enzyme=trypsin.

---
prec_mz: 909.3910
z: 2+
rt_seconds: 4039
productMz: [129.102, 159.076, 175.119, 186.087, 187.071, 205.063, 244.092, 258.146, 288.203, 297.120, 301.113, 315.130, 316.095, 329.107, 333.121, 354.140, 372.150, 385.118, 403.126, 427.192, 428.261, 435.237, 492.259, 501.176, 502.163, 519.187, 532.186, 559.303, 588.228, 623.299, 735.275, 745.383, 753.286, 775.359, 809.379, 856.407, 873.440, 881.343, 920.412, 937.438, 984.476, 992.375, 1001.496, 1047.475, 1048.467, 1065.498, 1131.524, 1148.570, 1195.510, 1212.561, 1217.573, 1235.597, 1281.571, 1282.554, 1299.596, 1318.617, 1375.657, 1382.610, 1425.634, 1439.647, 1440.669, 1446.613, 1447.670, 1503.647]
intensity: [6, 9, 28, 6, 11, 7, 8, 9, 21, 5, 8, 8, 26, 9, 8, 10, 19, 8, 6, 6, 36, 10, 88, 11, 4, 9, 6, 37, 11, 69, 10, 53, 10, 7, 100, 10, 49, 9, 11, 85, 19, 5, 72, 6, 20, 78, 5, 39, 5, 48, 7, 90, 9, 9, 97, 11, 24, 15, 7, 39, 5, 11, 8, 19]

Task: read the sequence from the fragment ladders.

Precursor: m/z 909.3910; charge: 2+; neutral mass: 1816.767 Da.

Start at 19.018 (water plus a proton) and follow the y series from the C-terminus:
y1 175.119: +156.101 = R
y2 288.203: +113.084 = L/I
y3 435.237: +147.034 = M(+15.99)
y4 492.259: +57.022 = G
y5 623.299: +131.040 = M
y6 809.379: +186.080 = W
y7 937.438: +128.059 = Q
y8 1065.498: +128.060 = Q
y9 1212.561: +147.063 = F
y10 1299.596: +87.035 = S
y12 1503.647: +204.051 = a gap (could be G + M(+15.99), in either order)
Mass difference, last y ion to MH+: 314.13 = a gap (could be Q + W, in either order)

Take a proton (1.007) as the start and read the b series from the N-terminus:
b? 187.071: +186.064 = a gap (could be W, or A + D, or E + G, in either order)
b? 315.130: +128.059 = Q
b? 372.150: +57.020 = G
b? 519.187: +147.037 = M(+15.99)
b? 753.286: +234.099 = a gap (could be A + Y, or F + S, or H + P, in either order)
b? 881.343: +128.057 = Q

Combined: [186.064 Da]QGM[+15.9949]SFQQWMGM[+15.9949]LR. These steps give only the mass of each gap. Leu and Ile weigh the same, so both are written L.

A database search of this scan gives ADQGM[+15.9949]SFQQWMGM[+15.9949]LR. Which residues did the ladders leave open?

- AD: calculated 186.064, observed 186.064
The whole peptide comes to 1816.769 Da, against 1816.767 measured.

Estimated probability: 0.99
Interpreted peaks:
m/z 175.119: y1
m/z 288.203: y2
m/z 435.237: y3
m/z 492.259: y4
m/z 623.299: y5
m/z 809.379: y6
m/z 937.438: y7
m/z 1065.498: y8
m/z 1212.561: y9
m/z 1299.596: y10
m/z 1503.647: y12
m/z 187.071: b2
m/z 315.130: b3
m/z 372.150: b4
m/z 519.187: b5
m/z 753.286: b7
m/z 881.343: b8
m/z 428.261: y4-64
m/z 559.303: y5-64
m/z 745.383: y6-64
m/z 873.440: y7-64
m/z 920.412: y7-17
m/z 1001.496: y8-64
m/z 1048.467: y8-17
m/z 1148.570: y9-64
m/z 1235.597: y10-64
m/z 1439.647: y12-64
m/z 297.120: b3-18
m/z 354.140: b4-18
m/z 501.176: b5-18
m/z 502.163: b5-17
m/z 735.275: b7-18
m/z 992.375: b9-17
m/z 159.076: a2
m/z 186.087: internal-QG
m/z 205.063: internal-GM[+15.9949]
m/z 244.092: internal-DQ
m/z 301.113: internal-DQG
m/z 333.121: internal-QGM[+15.9949]